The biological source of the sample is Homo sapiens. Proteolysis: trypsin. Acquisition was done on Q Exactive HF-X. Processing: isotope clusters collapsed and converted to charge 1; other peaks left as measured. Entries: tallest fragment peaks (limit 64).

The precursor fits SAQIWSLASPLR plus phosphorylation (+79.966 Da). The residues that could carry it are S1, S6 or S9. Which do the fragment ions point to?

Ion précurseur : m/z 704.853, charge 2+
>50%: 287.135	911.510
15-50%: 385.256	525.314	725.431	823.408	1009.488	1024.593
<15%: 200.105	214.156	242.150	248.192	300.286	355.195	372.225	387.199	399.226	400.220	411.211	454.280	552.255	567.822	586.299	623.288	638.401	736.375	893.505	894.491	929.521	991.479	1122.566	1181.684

The modification is assigned to S9: SAQIWSLAS[Phospho]PLR. On the basis of y4 at 552.255, y5 at 623.288 and y6 at 736.375, the site that fits is S9, not S6. The ion evidence from b3 at 287.135, y7 at 823.408 and y8 at 1009.488 matches a modified S9 and not a modification on S1.

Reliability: 0.99
Fragment annotation: 385.256 (y3), 552.255 (y4), 623.288 (y5), 736.375 (y6), 823.408 (y7), 1009.488 (y8), 1122.566 (y9), 287.135 (b3), 400.220 (b4), 586.299 (b5), 454.280 (y4-H3PO4), 525.314 (y5-H3PO4), 638.401 (y6-H3PO4), 725.431 (y7-H3PO4), 911.510 (y8-H3PO4), 991.479 (y8-H2O), 1024.593 (y9-H3PO4), 372.225 (a4), 200.105 (int. AQ), 214.156 (int. QI-CO), 242.150 (int. QI)